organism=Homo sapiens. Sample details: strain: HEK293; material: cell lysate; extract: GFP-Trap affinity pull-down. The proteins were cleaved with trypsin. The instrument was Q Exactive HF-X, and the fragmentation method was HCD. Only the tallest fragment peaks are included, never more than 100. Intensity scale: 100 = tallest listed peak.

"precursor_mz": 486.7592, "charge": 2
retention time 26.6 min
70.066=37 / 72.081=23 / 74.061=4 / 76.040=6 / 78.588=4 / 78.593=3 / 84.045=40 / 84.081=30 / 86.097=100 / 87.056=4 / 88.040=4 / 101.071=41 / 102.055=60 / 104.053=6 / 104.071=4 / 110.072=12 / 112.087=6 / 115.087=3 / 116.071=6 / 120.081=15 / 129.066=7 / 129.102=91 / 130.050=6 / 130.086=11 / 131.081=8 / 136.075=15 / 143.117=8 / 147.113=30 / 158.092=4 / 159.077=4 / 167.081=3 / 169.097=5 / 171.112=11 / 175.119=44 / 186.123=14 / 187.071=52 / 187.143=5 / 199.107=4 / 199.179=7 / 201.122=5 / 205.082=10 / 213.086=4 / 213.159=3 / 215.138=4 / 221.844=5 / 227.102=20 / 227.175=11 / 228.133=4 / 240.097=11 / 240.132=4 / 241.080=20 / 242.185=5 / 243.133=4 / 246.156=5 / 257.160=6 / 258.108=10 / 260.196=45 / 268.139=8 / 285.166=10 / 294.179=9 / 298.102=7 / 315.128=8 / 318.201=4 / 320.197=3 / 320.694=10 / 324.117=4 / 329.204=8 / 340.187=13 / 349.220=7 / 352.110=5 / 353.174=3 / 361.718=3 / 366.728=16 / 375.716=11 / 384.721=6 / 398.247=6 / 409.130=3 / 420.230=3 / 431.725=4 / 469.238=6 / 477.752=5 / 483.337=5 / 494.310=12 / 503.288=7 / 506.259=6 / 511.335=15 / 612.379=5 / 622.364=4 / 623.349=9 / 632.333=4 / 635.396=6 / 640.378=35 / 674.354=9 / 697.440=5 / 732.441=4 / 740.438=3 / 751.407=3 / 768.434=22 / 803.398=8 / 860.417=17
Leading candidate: QRLLEQEG
Confidence in the match: 99%
Could also be: nothing close
Mods: none
Calculated monoisotopic mass: 971.5036 Da
Mass error: +0.2 ppm
Matched intensity: 39%
Bond coverage: 6 of 7
From protein: Exosome complex component RRP4 (EXOSC2, Q13868)
Residues: 286-293
Organism: Homo sapiens
Stretches of unproven order: Q1-R2
Peak annotations:
76.040,y1+
84.045,immonium E-H2O
86.097,immonium L/I
101.071,a1+
102.055,immonium E
112.087,immonium R-NH3
187.071,y2-H2O+
205.082,y2+
268.139,b2-NH3+
285.166,b2+
315.128,y3-H2O+
320.694,b5++
375.716,b6-H2O++
384.721,b6++
398.247,b3+
477.752,precursor-H2O++
483.337,a4+
494.310,b4-NH3+
511.335,b4+
612.379,a5+
622.364,b5-H2O+
623.349,b5-NH3+
640.378,b5+
740.438,a6+
751.407,b6-NH3+
768.434,b6+